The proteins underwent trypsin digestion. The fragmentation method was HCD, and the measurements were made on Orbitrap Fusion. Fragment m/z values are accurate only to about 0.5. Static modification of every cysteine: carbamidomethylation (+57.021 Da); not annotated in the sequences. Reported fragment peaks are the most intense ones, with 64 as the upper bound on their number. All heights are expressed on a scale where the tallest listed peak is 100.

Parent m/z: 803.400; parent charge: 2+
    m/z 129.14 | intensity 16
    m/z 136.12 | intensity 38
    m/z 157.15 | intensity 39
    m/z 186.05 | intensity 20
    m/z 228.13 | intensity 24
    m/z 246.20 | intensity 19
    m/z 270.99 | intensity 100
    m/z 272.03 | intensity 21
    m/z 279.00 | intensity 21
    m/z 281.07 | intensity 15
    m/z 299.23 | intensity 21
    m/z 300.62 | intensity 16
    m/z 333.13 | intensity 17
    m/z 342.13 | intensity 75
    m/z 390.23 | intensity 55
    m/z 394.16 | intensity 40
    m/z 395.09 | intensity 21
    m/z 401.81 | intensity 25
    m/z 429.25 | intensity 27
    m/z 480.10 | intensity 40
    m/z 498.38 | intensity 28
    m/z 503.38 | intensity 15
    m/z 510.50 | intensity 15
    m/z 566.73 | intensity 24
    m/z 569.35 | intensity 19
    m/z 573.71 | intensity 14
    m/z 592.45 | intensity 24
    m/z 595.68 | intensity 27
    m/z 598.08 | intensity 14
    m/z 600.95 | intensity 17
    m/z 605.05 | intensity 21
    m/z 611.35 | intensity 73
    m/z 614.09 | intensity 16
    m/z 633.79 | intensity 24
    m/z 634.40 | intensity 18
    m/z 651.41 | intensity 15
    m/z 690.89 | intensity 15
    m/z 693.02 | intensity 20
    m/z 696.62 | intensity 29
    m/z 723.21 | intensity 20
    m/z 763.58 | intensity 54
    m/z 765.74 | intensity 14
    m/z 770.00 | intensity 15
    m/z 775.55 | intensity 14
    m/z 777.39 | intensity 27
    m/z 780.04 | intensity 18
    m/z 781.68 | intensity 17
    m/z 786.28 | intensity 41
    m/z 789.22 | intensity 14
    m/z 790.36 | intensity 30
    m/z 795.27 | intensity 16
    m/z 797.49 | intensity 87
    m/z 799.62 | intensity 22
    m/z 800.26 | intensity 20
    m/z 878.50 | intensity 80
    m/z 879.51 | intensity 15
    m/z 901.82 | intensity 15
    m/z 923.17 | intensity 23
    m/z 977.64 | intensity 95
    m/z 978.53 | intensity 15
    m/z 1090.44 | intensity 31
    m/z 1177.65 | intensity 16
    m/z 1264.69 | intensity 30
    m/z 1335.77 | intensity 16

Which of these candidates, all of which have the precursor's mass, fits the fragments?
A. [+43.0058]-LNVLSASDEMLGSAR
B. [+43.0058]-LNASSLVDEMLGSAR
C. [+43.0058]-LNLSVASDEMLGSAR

Answer: B, [+43.0058]-LNASSLVDEMLGSAR. Matched b and y fragment ions: 10 for A, 16 for B and 11 for C.

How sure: 0.90
Assigned peaks: a1 at 129.14, b1 at 157.15, y2-H2O at 228.13, y2 at 246.20, b2 at 270.99, y3 at 333.13, b3 at 342.13, y4 at 390.23, b4 at 429.25, b5-H2O at 498.38, y5 at 503.38, b6-H2O at 611.35, y6 at 634.40, y7 at 763.58, y8 at 878.50, y8 isotope at 879.51, y9 at 977.64, y9 isotope at 978.53, y10 at 1090.44, y11 at 1177.65, y12 at 1264.69, y13 at 1335.77